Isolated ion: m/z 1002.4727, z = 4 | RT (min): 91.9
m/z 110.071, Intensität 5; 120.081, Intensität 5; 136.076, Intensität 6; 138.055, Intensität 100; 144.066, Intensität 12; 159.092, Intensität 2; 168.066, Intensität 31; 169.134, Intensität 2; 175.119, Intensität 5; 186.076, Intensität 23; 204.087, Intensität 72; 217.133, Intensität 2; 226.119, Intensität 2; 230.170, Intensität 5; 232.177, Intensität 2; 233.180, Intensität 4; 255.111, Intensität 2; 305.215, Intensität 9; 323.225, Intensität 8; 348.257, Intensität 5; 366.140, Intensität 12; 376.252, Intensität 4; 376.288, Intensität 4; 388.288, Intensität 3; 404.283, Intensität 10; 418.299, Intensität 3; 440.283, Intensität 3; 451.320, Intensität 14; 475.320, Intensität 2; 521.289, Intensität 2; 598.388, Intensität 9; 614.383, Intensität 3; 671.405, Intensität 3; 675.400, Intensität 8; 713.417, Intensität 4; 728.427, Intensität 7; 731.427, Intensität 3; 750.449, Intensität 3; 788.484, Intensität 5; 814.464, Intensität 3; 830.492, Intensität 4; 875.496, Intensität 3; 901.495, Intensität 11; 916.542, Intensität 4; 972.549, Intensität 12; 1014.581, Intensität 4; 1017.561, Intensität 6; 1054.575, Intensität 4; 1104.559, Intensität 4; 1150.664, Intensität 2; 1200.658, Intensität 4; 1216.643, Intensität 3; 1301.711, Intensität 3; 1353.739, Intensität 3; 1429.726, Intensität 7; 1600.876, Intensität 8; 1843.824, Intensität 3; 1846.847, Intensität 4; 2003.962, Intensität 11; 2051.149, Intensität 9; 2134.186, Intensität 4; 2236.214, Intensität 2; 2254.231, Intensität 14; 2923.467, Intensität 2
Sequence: (+304.21)-AFNLTWISTDFK(+304.21) carrying about 1956 Da of N-glycan of unsettled composition - 0.90
Peak identities: 120.081 is imm. F; 138.055 is oxonium HexNAc fragment; 144.066 is oxonium HexNAc fragment; 159.092 is imm. W; 168.066 is oxonium HexNAc-2H2O; 186.076 is oxonium HexNAc-H2O; 204.087 is oxonium HexNAc; 305.215 is cleaved tag; 348.257 is a1; 366.140 is oxonium HexHexNAc; 376.252 is b1; 451.320 is y1; 598.388 is y2; 713.417 is y3; 750.449 is b4; 814.464 is y4; 901.495 is y5; 1014.581 is y6; 1150.664 is b7; 1200.658 is y7; 1301.711 is y8; 2051.149 is Y0; 2254.231 is Y1

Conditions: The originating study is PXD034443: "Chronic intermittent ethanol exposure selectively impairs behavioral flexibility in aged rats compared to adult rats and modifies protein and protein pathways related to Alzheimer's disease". Species of origin: Rattus norvegicus. The sample: material: hippocampus; time: aged (70 weeks old at start); tmt mix: ethanol gavage and water gavage rats; fraction: 15. Proteins were cut into peptides with trypsin. Instrument used: Q Exactive HF.